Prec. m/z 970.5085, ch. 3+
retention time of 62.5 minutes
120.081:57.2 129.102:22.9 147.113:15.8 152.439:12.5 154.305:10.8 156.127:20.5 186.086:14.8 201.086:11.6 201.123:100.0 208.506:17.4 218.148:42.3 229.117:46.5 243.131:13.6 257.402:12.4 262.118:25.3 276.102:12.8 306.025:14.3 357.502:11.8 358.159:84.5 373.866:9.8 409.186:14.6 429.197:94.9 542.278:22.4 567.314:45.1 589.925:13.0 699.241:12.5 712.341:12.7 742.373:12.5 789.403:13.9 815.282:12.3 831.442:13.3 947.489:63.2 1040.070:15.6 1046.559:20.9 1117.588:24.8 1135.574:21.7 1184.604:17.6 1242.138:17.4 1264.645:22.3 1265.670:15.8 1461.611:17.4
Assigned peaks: 147.113 [y1 +K]; 218.148 [y2 +A]; 567.314 [y5 +YSV]; 947.489 [y9]; 1046.559 [y10 +V]; 1117.588 [y11 +A]; 1264.645 [y12 +F]; 789.403 [y15++ +GQQ]; 1184.604 [y22++]; 229.117 [b2 +DL]; 358.159 [b3 +E]; 429.197 [b4 +A]; 542.278 [b5 +L]; 129.102 [y1-H2O]; 201.123 [a2]; 186.086 [internal-GQ]; 201.086 [internal-EA]; 243.131 [internal-LE]; 120.081 [Imm-F]
Sequence: DLEALVTDKSFIGQQFAVGSHVYSVAK (prob. 90%)
Modifications: none | Molecular formula: C132H205N33O41 | Error: +2.3 ppm | Cleavages seen: 12 of 26 | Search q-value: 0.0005 | Protein's organism: Homo sapiens | Residues whose order the peaks leave open: D1-L2, V6-I12, G13-Q15, G19-V22, Y23-V25

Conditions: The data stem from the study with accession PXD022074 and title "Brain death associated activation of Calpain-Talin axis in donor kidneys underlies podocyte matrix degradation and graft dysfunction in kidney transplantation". The sample was sourced from Homo sapiens. The sample: run type: fraction series; material: kidney cortex biopsy, pooled; fraction: gel slice 12. Enzyme: trypsin. The instrument used was Q Exactive HF.